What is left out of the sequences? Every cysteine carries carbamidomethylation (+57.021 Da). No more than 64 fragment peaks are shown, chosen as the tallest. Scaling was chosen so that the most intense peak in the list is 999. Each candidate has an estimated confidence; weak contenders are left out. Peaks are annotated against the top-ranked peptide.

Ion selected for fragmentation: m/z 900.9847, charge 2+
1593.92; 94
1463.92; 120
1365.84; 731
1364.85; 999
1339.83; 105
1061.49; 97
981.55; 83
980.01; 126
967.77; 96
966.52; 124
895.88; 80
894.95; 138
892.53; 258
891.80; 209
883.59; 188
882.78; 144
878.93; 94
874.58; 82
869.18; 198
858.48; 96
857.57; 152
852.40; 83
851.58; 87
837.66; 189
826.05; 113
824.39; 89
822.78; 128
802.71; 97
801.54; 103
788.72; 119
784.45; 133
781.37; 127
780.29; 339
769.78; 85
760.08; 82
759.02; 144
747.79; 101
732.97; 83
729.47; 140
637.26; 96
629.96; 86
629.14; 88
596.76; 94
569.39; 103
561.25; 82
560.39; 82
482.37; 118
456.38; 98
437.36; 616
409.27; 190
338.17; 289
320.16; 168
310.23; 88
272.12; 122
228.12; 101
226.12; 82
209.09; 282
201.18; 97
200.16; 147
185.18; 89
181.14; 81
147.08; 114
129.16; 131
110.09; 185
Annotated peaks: y2 +PR 272.12 | y4 +PI 482.37 | y14 1364.85 | y15 +V 1463.92 | b2 +HA 209.09 | b3 +E 338.17 | b4 +V 437.36 | b3-H2O 320.16 | a2 181.14 | a3 310.23 | a4 409.27 | y14+i 1365.84
Peptide candidates:
  HAEVPSGAGALVTEPIPR (0.90)
Molecular formula: C79H129N23O25
Calculated monoisotopic mass: 1799.9530 Da
Cleavages seen: 5 of 17
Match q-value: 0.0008
Taxon: Toxoplasma gondii
Neutral mass: 1799.955 Da

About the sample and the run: organism=Toxoplasma gondii. Proteolysis was carried out with trypsin. Acquisition instrument: Orbitrap Eclipse. The fragment scans are low resolution (about ±0.5 m/z).